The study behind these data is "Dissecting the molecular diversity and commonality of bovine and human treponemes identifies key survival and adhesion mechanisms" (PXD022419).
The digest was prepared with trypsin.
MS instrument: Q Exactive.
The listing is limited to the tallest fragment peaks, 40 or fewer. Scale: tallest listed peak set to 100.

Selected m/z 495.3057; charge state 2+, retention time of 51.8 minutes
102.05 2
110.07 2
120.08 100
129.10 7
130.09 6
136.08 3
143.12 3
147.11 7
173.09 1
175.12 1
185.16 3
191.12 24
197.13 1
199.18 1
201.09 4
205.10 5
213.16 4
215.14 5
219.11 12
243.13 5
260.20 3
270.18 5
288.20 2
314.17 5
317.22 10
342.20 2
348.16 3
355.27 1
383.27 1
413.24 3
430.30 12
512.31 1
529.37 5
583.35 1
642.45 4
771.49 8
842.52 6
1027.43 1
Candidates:
#1 FAEIVLGIK (confidence 99%)
Precursor mass error: +1.1 ppm | Bonds covered: 7 of 8 | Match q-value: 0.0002
Fragment ions:
- imm(E), 102.05
- imm(F), 120.08
- y(1)-H2O, 129.10
- y(1)-NH3, 130.09
- y(1), 147.11
- int AE-CO, 173.09
- int IV-CO, 185.16
- a(2), 191.12
- int AE, 201.09
- int IV, 213.16
- int EI-CO, 215.14
- b(2), 219.11
- int EI, 243.13
- y(2), 260.20
- int VLG, 270.18
- int AEI, 314.17
- y(3), 317.22
- int EIV, 342.20
- b(3), 348.16
- int IVLG, 383.27
- int AEIV, 413.24
- y(4), 430.30
- y(5), 529.37
- y(6), 642.45
- y(7), 771.49